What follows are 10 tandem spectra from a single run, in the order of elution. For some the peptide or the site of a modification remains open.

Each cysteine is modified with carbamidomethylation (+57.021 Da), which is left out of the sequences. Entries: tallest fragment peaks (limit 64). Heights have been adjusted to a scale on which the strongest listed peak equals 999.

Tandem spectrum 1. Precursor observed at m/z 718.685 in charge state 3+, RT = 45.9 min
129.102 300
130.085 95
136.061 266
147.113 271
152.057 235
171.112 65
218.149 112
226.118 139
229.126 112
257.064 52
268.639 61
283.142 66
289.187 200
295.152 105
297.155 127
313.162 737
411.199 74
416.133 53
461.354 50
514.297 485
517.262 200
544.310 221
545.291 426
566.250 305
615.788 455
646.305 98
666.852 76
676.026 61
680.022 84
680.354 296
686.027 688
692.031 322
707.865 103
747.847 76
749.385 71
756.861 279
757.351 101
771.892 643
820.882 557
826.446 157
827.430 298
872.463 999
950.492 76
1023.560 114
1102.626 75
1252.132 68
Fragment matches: 147.113 = y1, 218.149 = y2, 289.187 = y3, 514.297 = y5, 827.430 = y8, 1023.560 = y10, 666.852 = y13^2, 872.463 = y17^2, 566.250 = b10^2, 615.788 = b11^2, 756.861 = b14^2, 820.882 = b15^2, 129.102 = y1-H2O, 130.085 = y1-NH3, 950.492 = y19-H3PO4^2, 313.162 = b3-H3PO4, 517.262 = b10-H3PO4^2, 707.865 = b14-H3PO4^2, 747.847 = b14-H2O^2, 771.892 = b15-H3PO4^2, 686.027 = p-H3PO4^3, 226.118 = internal QP, 283.142 = internal PGQ, 297.155 = internal PQA, 411.199 = internal PGQQ
Interpretation: RSS[Phospho]PSARPPDVPGQQPQAAK (0.85) or RS[Phospho]SPSARPPDVPGQQPQAAK (0.10)
The site of the modification is ambiguous.
Source protein: E3 ubiquitin-protein ligase ZFP91 (ZFP91, Q96JP5) | Location: 81-100 | Order taken from the database: R1-S3, P4-R7, P8-D10, G13-Q14, P16-Q17

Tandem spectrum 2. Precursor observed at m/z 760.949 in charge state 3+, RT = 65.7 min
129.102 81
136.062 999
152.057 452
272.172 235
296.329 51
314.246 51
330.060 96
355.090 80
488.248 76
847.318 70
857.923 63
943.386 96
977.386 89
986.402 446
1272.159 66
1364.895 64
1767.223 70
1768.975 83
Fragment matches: no assignments
Interpretation: unidentified

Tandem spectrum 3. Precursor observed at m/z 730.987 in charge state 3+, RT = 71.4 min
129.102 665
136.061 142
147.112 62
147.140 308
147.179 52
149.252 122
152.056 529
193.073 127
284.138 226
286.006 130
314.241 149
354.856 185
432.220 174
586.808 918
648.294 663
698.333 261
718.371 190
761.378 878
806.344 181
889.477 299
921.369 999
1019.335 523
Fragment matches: 432.220 = y3, 648.294 = y5, 761.378 = y6, 889.477 = y7, 586.808 = y9^2, 806.344 = b7-H3PO4, 921.369 = b8-H3PO4, 698.333 = p-H3PO4^3, 284.138 = internal PW
Interpretation: RQSS[Phospho]SYDDPWKITDEQR (0.30) or RQSSS[Phospho]YDDPWKITDEQR (0.30) or RQS[Phospho]SSYDDPWKITDEQR (0.30)
The site of the modification is ambiguous.
Source protein: RalBP1-associated Eps domain-containing protein 1 (REPS1, Q96D71) | Location: 270-286

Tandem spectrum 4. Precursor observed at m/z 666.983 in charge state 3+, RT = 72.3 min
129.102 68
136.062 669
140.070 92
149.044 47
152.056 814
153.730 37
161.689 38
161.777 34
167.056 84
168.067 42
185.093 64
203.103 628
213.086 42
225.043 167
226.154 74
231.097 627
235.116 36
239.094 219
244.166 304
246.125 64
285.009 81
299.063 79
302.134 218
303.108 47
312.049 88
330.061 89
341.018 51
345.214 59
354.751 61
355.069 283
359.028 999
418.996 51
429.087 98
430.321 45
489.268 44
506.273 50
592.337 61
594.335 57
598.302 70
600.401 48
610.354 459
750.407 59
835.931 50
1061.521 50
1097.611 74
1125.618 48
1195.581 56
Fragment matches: 244.166 = y2, 345.214 = y3, 610.354 = y6, 1195.581 = y11, 598.302 = y11^2, 231.097 = b2, 302.134 = b3, 129.102 = y1-H2O, 226.154 = y2-H2O, 592.337 = y6-H2O, 750.407 = y8-H3PO4, 1097.611 = y11-H3PO4, 835.931 = y17-H3PO4^2, 213.086 = b2-H2O, 203.103 = a2
Interpretation: TEAACLSAPHLAS[Phospho]PPATPK (0.90)
Source protein: Transcription factor Gibbin (AHDC1, Q5TGY3) | Location: 1495-1513 | Order taken from the database: T1-E2, A4-A8, P9-S13, P14-A16, P18-K19

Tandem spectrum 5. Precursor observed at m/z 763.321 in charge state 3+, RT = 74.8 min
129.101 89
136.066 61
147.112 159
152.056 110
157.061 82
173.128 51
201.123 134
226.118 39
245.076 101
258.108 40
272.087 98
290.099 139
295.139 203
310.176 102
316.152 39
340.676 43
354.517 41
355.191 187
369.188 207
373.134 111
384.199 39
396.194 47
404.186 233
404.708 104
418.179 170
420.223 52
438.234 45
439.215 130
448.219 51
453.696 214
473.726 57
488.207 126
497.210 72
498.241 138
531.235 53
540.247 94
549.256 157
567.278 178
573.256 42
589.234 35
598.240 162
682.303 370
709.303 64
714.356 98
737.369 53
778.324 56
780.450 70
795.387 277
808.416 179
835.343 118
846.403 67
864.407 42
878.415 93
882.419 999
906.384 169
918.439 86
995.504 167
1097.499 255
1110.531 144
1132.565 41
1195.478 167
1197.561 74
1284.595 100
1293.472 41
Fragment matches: 147.112 = y1, 310.176 = y2, 438.234 = y3, 567.278 = y4, 682.303 = y5, 795.387 = y6, 882.419 = y7, 995.504 = y8, 1110.531 = y9, 1197.561 = y10, 1284.595 = y11, 709.303 = b6, 129.101 = y1-H2O, 420.223 = y3-H2O, 864.407 = y7-H2O, 384.199 = b4-H3PO4, 498.241 = b5-H3PO4, 290.099 = b5-NH3^2, 778.324 = b7-H3PO4, 835.343 = b8-H3PO4, 418.179 = b8-H3PO4^2, 906.384 = b9-H3PO4, 453.696 = b9-H3PO4^2, 497.210 = b10-H3PO4^2, 1195.478 = b12-H3PO4, 598.240 = b12-H3PO4^2, 173.128 = internal IS-CO, 201.123 = internal IS, 245.076 = internal DE, 258.108 = internal EQ, 316.152 = internal SDI, 373.134 = internal DEQ
Interpretation: RTGS[Phospho]NIS[Phospho]GASSDISLDEQYK (0.75) or RT[Phospho]GSNIS[Phospho]GASSDISLDEQYK (0.25)
The site of the modification is ambiguous.
Source protein: Oxysterol-binding protein 1 (OSBP, P22059) | Location: 376-395

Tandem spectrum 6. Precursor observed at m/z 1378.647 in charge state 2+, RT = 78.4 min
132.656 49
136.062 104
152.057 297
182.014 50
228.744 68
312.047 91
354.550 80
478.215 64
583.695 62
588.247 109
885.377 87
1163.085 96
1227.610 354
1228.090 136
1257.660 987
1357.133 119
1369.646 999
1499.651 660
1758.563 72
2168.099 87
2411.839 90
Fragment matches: 1257.660 = y13, 1163.085 = y23^2, 1227.610 = y24^2, 588.247 = b4, 885.377 = b7, 1499.651 = b13, 1369.646 = p-H2O^2
Interpretation: [Acetyl]-MEERPAETNANVDNSASPSVAQLAGR (0.60)

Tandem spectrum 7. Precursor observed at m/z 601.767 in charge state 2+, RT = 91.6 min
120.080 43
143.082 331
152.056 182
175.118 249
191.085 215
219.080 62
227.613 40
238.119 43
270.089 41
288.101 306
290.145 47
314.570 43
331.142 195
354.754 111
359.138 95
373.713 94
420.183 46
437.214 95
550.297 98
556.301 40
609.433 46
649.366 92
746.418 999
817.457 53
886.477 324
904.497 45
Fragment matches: 175.118 = y1, 290.145 = y2, 437.214 = y3, 550.297 = y4, 649.366 = y5, 746.418 = y6, 373.713 = y6^2, 817.457 = y7, 219.080 = b2, 420.183 = y3-NH3, 886.477 = y8-H3PO4, 288.101 = b3-H3PO4, 359.138 = b4-H3PO4, 191.085 = a2, 120.080 = imm(F)
Interpretation: SMS[Phospho]APVIFDR (0.95)
Source protein: Sorting nexin-2 (SNX2, O60749) | Location: 117-126 | Order taken from the database: S1-M2

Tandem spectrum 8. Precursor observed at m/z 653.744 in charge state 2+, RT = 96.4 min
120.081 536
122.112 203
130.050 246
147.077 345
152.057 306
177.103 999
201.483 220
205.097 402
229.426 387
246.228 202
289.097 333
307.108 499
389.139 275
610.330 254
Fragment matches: 147.077 = y1, 307.108 = y2, 205.097 = b2, 130.050 = y1-NH3, 289.097 = y2-H2O, 177.103 = a2, 120.081 = imm(F)
Interpretation: GFDPTAS[Phospho]PFCQ (0.85) or GFDPT[Phospho]ASPFCQ (0.05)
The site of the modification is ambiguous.
Source protein: Zinc finger CCCH domain-containing protein 4 (ZC3H4, Q9UPT8) | Location: 1293-1303 | Order taken from the database: G1-F2, D3-F9

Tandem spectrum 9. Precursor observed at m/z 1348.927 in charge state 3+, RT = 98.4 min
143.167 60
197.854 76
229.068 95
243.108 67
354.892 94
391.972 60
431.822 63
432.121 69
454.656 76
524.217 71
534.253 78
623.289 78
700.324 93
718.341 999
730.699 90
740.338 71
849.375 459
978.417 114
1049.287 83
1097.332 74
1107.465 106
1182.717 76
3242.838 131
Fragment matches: 534.253 = y5, 718.341 = y7, 849.375 = y8, 978.417 = y9, 1107.465 = y10, 243.108 = b2, 700.324 = y7-H2O
Interpretation: NQMGDSNISS[Phospho]PGLQPSTQLSNLGSTETLEEMPSGSQDK (0.20) or NQMGDSNISSPGLQPSTQLSNLGS[Phospho]TETLEEMPSGSQDK (0.05) or NQMGDSNISSPGLQPSTQLSNLGSTET[Phospho]LEEMPSGSQDK (0.05) or NQMGDSNISSPGLQPS[Phospho]TQLSNLGSTETLEEMPSGSQDK (0.05)
The site of the modification is ambiguous.

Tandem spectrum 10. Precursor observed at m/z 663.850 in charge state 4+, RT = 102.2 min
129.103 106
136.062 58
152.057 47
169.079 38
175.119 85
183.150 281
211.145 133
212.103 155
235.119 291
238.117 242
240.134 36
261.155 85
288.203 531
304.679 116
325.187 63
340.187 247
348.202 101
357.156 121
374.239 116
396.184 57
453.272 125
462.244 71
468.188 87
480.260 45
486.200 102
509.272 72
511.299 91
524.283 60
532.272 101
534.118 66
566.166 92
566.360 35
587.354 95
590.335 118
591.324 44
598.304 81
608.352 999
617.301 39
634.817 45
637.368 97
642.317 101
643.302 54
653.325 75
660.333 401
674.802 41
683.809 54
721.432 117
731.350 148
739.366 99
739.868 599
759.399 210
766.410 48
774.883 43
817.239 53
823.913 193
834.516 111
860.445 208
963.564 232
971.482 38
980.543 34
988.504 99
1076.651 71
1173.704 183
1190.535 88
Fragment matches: 261.155 = y2, 374.239 = y3, 511.299 = y4, 608.352 = y5, 304.679 = y5^2, 721.432 = y6, 834.516 = y7, 963.564 = y8, 1076.651 = y9, 1173.704 = y10, 587.354 = y10^2, 988.504 = b9, 683.809 = b12^2, 129.103 = y1-H2O, 591.324 = y5-NH3, 617.301 = b6-NH3, 971.482 = b9-NH3, 634.817 = b12-H3PO4^2, 674.802 = b12-H2O^2, 731.350 = b13-H2O^2, 325.187 = internal PNI, 340.187 = internal PIE, 348.202 = internal IPH, 453.272 = internal IPIE, 462.244 = internal PHIN
Interpretation: QGSFTIEKPS[Phospho]PNIPIELIPHINK (0.95)
Source protein: Centrosomal protein of 170 kDa (CEP170, Q5SW79) | Location: 836-858 | Order taken from the database: Q1-P9, S10-N12, N22-K23

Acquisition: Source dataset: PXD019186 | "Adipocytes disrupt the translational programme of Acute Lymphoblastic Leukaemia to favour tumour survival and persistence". The sample was prepared from Homo sapiens. The sample: strain: Nalm-6; material: leukaemia cells isolated from co-culture; health: acute lymphoblastic leukaemia; medium: RPMI 1640 with 10% FBS; extract: phosphopeptides (TiO2 enrichment). The digesting enzyme was trypsin. For these measurements the instrument was Q Exactive.